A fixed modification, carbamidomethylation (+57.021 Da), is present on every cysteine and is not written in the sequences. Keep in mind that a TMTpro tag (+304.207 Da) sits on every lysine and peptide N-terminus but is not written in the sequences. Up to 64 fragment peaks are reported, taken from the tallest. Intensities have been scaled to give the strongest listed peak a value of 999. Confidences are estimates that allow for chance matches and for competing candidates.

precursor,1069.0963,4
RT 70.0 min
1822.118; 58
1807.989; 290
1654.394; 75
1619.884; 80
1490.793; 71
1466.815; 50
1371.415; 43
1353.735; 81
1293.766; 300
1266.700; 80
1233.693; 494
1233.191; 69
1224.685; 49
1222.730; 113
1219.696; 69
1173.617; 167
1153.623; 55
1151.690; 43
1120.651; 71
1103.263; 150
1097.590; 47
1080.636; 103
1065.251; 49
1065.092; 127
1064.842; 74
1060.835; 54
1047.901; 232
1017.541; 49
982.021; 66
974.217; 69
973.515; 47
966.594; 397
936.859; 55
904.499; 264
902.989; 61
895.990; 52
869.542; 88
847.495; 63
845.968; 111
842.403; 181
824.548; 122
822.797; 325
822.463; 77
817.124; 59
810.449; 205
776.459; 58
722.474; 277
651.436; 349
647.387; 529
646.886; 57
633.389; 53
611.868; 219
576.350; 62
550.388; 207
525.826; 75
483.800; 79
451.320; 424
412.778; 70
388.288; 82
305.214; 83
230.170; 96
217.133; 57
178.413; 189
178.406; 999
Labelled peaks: [(451.32, "y1 +K"), (550.39, "y2 +V"), (651.44, "y3 +T"), (722.47, "y4 +A"), (869.54, "y5 +F"), (966.59, "y6 +P"), (483.80, "y6²⁺"), (1080.64, "y7 +N"), (1266.70, "y9 +GE"), (1353.74, "y10 +S"), (1466.82, "y11 +L"), (1807.99, "y14 +PPF"), (904.50, "y14²⁺"), (1120.65, "y15²⁺ +K"), (1490.79, "y23²⁺"), (824.55, "b2 +SK"), (412.78, "b2²⁺"), (525.83, "b4²⁺ +PE"), (1151.69, "b5 +T"), (576.35, "b5²⁺"), (1222.73, "b6 +A"), (611.87, "b6²⁺"), (1293.77, "b7 +A"), (647.39, "b7²⁺"), (1619.88, "b10 +PND"), (810.45, "b10²⁺"), (845.97, "b11²⁺ +A"), (902.99, "b12²⁺ +N"), (982.02, "b14²⁺ +GT"), (1017.54, "b15²⁺ +A"), (1233.69, "b16²⁺ +K"), (822.80, "b16³⁺"), (974.22, "b20³⁺"), (1065.25, "b23³⁺ +SGE"), (1654.39, "b24²⁺ +N"), (1103.26, "b24³⁺"), (895.99, "y14-NH3²⁺"), (973.52, "b14-NH3²⁺"), (1224.69, "b16-H2O²⁺"), (1064.84, "p-NH3⁴⁺"), (305.21, "intact tag"), (1065.09, "p-NH3⁴⁺ isotope")]
Possible peptides:
1. SKPETAAPNDANGTAKPPFLSGENPFATVK 0.98
Mods: only the fixed ones
Chemical formula: C167[13C]28H310N40[15N]8O57
Calculated mass: 4272.3537 Da
Error: +0.6 ppm
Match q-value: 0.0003
Protein: BAR/IMD domain-containing adapter protein 2-like 1 (BAIAP2L1, Q9UHR4)
Protein positions: 467-496
Neutral mass: 4272.356 Da
Peptide ends: one end was not made by the enzyme

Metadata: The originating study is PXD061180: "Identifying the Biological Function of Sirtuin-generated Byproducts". The sample material stems from Homo sapiens. Sample conditions: strain: HCT116; material: cell lysate; extract: soluble fraction after 48-58 °C heat gradient; multiplexed treatments: water control, O-acetyl-ADP-ribose, ADP-ribose, nicotinamide, NAD, AMP (1 mM each). Peptides were produced with trypsin as the protease. The fragmentation method was HCD, and the measurements were made on Orbitrap Fusion Lumos.